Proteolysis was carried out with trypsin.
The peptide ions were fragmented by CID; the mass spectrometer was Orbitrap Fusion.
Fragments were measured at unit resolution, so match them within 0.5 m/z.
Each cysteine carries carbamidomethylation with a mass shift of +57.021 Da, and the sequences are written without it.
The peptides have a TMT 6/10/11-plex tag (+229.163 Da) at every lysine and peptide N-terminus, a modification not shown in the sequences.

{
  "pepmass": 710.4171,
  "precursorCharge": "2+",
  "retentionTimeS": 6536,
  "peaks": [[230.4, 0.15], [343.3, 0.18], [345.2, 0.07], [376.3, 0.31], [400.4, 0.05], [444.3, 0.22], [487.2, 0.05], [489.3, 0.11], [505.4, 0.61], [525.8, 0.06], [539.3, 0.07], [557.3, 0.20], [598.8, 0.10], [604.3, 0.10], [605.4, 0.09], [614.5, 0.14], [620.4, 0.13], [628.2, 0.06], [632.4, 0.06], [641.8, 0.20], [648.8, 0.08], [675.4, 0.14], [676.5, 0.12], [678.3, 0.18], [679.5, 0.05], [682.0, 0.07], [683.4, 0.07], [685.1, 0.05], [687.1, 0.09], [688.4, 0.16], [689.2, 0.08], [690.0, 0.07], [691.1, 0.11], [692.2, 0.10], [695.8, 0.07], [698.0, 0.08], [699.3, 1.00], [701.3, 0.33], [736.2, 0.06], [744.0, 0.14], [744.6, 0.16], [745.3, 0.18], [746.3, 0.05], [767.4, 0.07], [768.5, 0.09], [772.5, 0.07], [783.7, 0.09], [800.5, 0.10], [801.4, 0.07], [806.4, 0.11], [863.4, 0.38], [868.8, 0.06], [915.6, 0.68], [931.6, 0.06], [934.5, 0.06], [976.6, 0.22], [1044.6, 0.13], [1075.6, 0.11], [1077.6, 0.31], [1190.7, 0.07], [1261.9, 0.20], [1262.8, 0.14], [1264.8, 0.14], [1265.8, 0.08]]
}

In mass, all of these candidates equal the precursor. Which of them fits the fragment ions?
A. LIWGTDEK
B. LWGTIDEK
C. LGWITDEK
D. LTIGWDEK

D

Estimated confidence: 99%
Matched peaks: 376.3 y1; 505.4 y2; 620.4 y3; 806.4 y4; 863.4 y5; 976.6 y6; 1077.6 y7; 343.3 b1; 444.3 b2; 557.3 b3; 614.5 b4; 800.5 b5; 915.6 b6; 1044.6 b7; 487.2 y2-H2O; 772.5 a5; 701.3 precursor-H2O++